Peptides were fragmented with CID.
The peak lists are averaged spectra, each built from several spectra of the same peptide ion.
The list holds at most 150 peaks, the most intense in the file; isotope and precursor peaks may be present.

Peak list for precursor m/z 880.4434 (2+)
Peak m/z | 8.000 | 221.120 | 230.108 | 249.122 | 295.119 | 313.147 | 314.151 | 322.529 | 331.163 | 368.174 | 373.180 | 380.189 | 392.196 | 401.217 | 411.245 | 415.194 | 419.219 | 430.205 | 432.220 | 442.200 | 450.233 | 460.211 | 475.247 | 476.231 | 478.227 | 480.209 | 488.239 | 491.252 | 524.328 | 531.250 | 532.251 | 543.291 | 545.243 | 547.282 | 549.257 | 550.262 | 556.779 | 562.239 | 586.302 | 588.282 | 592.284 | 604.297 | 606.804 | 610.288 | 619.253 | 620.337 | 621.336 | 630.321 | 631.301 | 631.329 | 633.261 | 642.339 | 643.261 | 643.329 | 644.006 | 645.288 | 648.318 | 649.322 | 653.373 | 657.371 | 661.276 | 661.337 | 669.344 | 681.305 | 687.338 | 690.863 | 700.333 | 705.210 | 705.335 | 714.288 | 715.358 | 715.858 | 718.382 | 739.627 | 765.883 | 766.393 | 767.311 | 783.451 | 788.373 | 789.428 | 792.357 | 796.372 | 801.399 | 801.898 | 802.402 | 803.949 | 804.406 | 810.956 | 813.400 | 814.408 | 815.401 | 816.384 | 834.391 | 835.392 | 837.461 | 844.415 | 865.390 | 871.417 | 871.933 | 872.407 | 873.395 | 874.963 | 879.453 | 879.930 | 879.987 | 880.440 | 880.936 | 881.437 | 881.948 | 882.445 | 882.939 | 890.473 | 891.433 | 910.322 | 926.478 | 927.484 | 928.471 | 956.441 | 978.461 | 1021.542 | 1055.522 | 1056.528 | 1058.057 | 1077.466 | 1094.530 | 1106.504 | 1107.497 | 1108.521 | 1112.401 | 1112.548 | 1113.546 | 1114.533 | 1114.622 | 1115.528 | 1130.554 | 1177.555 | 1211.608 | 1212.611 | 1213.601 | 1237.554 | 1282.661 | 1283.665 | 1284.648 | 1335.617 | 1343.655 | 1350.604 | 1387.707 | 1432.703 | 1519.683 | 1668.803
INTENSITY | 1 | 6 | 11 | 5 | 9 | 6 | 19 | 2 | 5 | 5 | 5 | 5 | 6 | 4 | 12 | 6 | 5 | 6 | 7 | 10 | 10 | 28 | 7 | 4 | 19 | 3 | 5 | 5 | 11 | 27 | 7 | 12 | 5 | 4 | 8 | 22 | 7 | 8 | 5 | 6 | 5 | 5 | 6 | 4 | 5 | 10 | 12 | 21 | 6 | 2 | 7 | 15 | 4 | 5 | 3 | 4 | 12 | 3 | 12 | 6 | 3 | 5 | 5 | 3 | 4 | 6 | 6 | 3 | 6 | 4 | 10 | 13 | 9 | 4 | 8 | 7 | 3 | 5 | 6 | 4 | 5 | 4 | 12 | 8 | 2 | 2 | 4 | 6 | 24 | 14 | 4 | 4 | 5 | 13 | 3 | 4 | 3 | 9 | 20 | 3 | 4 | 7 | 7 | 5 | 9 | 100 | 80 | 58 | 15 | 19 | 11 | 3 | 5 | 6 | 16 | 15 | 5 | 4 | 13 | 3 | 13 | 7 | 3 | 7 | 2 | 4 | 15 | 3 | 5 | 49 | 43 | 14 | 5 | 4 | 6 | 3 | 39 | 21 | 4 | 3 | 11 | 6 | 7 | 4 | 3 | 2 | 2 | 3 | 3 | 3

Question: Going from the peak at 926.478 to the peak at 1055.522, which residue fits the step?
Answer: The spacing of 129.044 matches glutamate (E), whose residue mass is 129.043.

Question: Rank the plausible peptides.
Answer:
1. SAATFAVGELC[Carbamidomethyl]EIHVR 0.99

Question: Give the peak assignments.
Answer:
230.108	b3
249.122	int. TF
313.147	b4-H2O
331.163	b4
380.189	int. EIH
411.245	y3
419.219	int. TFAV
450.233	a5
460.211	b5-H2O
478.227	b5
524.328	y4
531.250	b6-H2O
532.251	b6-H2O 13C
549.257	b6
556.779	y9(2+)
620.337	a7
630.321	b7-H2O
631.329	b7-H2O 13C
648.318	b7
649.322	b7 13C
653.373	y5
687.338	b8-H2O
705.335	b8
715.358	y12(2+)
715.858	y12(2+) 13C
765.883	y13(2+)
766.393	y13(2+) 13C
796.372	y6-NH3
801.399	y14(2+)
801.898	y14(2+) 13C
802.402	y14(2+) 13C2
813.400	y6
814.408	y6 13C
815.401	y6 13C2
816.384	b9-H2O
834.391	b9
871.417	parent-H2O(2+)
871.933	parent-NH3(2+)
880.440	parent(2+)
880.936	parent(2+) 13C
881.437	parent(2+) 13C2
881.948	parent(2+) 13C3
926.478	y7
927.484	y7 13C
1055.522	y8
1056.528	y8 13C
1094.530	y9-H2O
1107.497	b11
1112.548	y9
1113.546	y9 13C
1114.533	y9 13C2
1115.528	y9 13C3
1211.608	y10
1212.611	y10 13C
1213.601	y10 13C2
1282.661	y11
1283.665	y11 13C
1284.648	y11 13C2

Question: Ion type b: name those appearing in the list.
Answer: b3, b4, b5, b6, b7, b8, b9 and b11.

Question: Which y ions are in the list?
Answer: y3, y4, y5, y6, y7, y8, y9, y10, y11, y12, y13 and y14.

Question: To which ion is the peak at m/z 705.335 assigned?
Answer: m/z 705.335 represents b8, namely the first 8 residues (SAATFAVG), charge 1+.